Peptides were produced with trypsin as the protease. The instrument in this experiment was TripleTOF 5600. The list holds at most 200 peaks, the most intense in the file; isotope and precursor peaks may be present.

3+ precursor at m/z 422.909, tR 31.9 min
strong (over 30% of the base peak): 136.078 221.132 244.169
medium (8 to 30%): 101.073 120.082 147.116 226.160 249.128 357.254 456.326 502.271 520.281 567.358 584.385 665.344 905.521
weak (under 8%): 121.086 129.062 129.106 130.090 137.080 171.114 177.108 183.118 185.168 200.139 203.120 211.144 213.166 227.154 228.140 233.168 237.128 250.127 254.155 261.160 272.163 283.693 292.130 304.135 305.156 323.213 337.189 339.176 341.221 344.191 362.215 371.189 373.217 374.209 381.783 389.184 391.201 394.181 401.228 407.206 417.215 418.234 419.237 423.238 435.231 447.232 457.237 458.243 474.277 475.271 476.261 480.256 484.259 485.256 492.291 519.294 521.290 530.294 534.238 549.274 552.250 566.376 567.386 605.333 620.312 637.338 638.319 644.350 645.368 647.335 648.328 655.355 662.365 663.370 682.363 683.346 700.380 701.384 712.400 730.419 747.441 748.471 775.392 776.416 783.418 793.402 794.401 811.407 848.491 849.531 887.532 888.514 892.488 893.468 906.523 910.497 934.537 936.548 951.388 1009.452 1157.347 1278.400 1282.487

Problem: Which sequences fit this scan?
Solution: TFIGTYQVIPK
Probability correct: 99%

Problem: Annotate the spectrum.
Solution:
244.17 → y2
136.08 → Y immonium
221.13 → a2
567.36 → y5-NH3
456.33 → y4
584.39 → y5
249.13 → b2
357.25 → y3
502.27 → b5-H2O
101.07 → Q immonium
520.28 → b5
147.12 → y1
905.52 → y8
665.34 → b6-H2O
120.08 → F immonium
226.16 → y2-H2O
492.29 → a5
811.41 → b7
254.16 → int IGT-H2O
683.35 → b6
419.24 → b4
362.22 → b3
130.09 → y1-NH3
747.44 → y6
793.40 → b7-H2O
171.11 → int IG
401.23 → b4-H2O
341.22 → int QVI
272.16 → int IGT
391.20 → int YQV
121.09 → F immonium isotope
137.08 → Y immonium isotope
435.23 → int IGTY
655.36 → a6
730.42 → y6-NH3
848.49 → y7
794.40 → b7-H2O isotope
783.42 → a7
906.52 → y8 isotope
893.47 → b8-NH3

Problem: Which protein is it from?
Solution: MLP-like protein 328 (E5676_scaffold157G00220, A0A5D3C7D7), residues 69 to 79.

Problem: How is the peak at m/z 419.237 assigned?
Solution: It is b4 at m/z 419.237: the first 4 residues (TFIG), charge 1+.

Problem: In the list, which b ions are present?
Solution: b2, b3, b4, b5, b6 and b7.